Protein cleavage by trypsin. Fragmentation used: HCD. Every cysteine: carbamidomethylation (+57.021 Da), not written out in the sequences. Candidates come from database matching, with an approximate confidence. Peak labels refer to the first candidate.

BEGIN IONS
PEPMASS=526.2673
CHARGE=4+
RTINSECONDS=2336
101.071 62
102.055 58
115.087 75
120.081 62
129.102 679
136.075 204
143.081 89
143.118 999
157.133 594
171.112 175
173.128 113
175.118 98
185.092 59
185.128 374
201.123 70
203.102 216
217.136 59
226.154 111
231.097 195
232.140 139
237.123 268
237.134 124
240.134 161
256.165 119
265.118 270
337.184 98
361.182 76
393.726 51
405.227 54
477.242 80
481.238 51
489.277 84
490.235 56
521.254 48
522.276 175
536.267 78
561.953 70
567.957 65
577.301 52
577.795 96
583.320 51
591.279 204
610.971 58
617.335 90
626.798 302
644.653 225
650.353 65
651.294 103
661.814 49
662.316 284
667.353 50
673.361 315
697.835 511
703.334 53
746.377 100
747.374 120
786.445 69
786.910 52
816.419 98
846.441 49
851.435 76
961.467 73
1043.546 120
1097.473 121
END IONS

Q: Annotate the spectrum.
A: y1 +R = 175.118, y2 +G = 232.140, y3 +E = 361.182, y4 +K = 489.277, y5 +Q = 617.335, y6 +E = 746.377, y9 +PSL = 1043.546, y9²⁺ = 522.276, y11²⁺ +KQ = 650.353, y13²⁺ +CL = 786.910, y14²⁺ +E = 851.435, y14³⁺ = 567.957, y15³⁺ +E = 610.971, y16³⁺ +T = 644.653, b2 +GI = 171.112, y10-H2O²⁺ = 577.301, y10-NH3²⁺ = 577.795, b9-H2O²⁺ = 521.254, a2 = 143.118, Imm-Q = 101.071, Imm-E = 102.055

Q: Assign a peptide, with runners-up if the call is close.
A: GITEECLKQPSLEQKEGR
Estimated probability: 99%
Could also be: none close

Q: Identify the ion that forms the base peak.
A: You are looking at a2 at m/z 143.118, which corresponds to the first 2 residues (GI), charge 1+, minus CO.

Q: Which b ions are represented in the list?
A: b2.